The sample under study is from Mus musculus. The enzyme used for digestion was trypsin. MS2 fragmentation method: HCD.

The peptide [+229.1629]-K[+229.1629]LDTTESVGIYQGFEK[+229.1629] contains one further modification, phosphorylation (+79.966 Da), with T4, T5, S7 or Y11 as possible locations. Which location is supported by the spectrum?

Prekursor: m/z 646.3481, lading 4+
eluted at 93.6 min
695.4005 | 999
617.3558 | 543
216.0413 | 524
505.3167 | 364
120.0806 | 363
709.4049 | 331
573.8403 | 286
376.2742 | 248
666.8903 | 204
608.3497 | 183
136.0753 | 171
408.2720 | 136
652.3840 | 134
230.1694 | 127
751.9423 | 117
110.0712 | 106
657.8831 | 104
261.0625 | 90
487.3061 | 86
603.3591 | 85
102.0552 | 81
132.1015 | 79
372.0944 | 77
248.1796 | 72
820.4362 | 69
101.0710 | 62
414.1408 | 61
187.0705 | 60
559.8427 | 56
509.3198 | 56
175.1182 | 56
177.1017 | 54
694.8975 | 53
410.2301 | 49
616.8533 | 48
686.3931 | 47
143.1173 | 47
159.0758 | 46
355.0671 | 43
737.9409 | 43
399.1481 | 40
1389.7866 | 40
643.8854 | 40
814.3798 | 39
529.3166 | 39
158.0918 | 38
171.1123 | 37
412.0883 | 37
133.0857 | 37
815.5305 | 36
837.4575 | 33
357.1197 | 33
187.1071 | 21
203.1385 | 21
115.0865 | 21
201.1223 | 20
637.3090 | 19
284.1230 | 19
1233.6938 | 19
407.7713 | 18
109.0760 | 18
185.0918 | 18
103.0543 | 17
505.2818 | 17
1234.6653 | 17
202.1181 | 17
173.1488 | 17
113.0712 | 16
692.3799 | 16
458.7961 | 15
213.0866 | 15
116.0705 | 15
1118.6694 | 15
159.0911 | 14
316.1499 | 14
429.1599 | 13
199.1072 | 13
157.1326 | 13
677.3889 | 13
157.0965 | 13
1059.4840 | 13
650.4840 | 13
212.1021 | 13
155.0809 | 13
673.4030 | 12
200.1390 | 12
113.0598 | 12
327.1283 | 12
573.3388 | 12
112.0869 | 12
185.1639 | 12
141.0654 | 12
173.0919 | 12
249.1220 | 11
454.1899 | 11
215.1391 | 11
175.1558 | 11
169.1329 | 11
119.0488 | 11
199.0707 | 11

It is Y11, and not S7, that fits b7^2 at 617.3558, b8^2 at 666.8903 and b9^2 at 695.4005. Modification at Y11 explains b6^2 at 573.8403, b7^2 at 617.3558 and b9^2 at 695.4005; modification at T5 does not. The assignment to Y11 agrees with b6^2 at 573.8403, b7^2 at 617.3558 and b9^2 at 695.4005, while the assignment to T4 does not. Y11 carries the modification: [+229.1629]-K[+229.1629]LDTTESVGIY[+79.9663]QGFEK[+229.1629].

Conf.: 0.99
Explained peaks:
695.4005 → b9^2
617.3558 → b7^2
216.0413 → immonium Y(ph)
505.3167 → y2
120.0806 → immonium F
709.4049 → y4
573.8403 → b6^2
376.2742 → y1
666.8903 → b8^2
608.3497 → b7-H2O^2
136.0753 → immonium Y
408.2720 → b3^2
652.3840 → y3
230.1694 → cleaved tag
751.9423 → b10^2
657.8831 → b8-H2O^2
487.3061 → y2-H2O
102.0552 → immonium E
372.0944 → internal-Y[+79.9663]Q
820.4362 → y5-NH3
101.0710 → immonium Q
414.1408 → internal-GIY[+79.9663]
509.3198 → b5^2
410.2301 → y5-H2O^2
686.3931 → b9-H2O^2
143.1173 → internal-GI-CO
1389.7866 → b9
171.1123 → internal-GI
815.5305 → b3
837.4575 → y5
357.1197 → internal-IY[+79.9663]
187.1071 → internal-SV
1233.6938 → b7
692.3799 → y4-NH3
458.7961 → b4^2
316.1499 → internal-ESV
157.0965 → internal-VG